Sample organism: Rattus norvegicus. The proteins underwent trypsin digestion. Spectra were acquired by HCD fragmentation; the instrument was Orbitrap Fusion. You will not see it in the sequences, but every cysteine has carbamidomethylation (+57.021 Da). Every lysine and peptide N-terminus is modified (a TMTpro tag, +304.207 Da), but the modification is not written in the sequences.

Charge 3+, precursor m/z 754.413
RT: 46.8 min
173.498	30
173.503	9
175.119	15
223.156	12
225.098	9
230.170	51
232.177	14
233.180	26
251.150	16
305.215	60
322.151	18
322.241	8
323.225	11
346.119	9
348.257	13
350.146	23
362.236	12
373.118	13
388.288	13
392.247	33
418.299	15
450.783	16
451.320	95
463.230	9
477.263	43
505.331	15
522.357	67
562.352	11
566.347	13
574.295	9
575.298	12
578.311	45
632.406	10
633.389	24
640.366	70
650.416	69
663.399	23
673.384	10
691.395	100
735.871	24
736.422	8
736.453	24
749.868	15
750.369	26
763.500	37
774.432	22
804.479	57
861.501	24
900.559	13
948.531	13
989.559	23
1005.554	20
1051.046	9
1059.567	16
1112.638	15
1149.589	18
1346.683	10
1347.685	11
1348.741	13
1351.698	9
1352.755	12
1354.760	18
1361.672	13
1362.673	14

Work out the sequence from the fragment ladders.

Given a precursor m/z of 754.413 and a charge of 3+, the neutral mass equals 2260.217 Da.

y ions in order from the C-terminus, measured from water plus a proton (19.018):
y1 451.320: +432.302 = K(+304.21)
y2 522.357: +71.037 = A
y3 650.416: +128.059 = Q
y4 763.500: +113.084 = L/I
y5 900.559: +137.059 = H
y7 1112.638: +212.079 = a gap, perhaps D + P
From the end of the y ladder to the whole peptide (MH+): 1148.59 = residues not identified by this step

b series (read from the N-terminus; start 1.007, a proton):
b1 362.236: +361.229 = G with the terminal +304.21
b2 477.263: +115.027 = D
b3 578.311: +101.048 = T
b4 691.395: +113.084 = L/I
b5 804.479: +113.084 = L/I
b6 861.501: +57.022 = G
b7 989.559: +128.058 = Q
b8 1149.589: +160.030 = C(+57.02)
b10 1361.672: +212.083 = a gap, perhaps D + P

Result: GDTLLGQC<gap 212.083>HLQAK, incomplete where a mass is shown. I and L are not distinguished.

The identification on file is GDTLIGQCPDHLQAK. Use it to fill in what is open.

PD accounts for the 212.083 gap (calc. 212.080).
Calculated mass 2260.213 Da; observed 2260.217 Da.

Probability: 0.99
Fragment annotation:
691.40	b4+
451.32	y1+
650.42	y3+
522.36	y2+
305.22	tag ion
804.48	b5+
578.31	b3+
477.26	b2+
763.50	y4+
750.37	b11++ 13C
633.39	y3-NH3+
861.50	b6+
989.56	b7+
663.40	a4+
350.15	int. PDH
1149.59	b8+
251.15	int. HL
450.78	y5++
505.33	y2-NH3+
1112.64	y7+
749.87	b11++
1362.67	b10+ 13C
1361.67	b10+
373.12	int. CPD
900.56	y5+
362.24	b1+
223.16	int. HL-CO
673.38	b4-H2O+
632.41	y3-H2O+
463.23	int. PDHL
346.12	int. GQC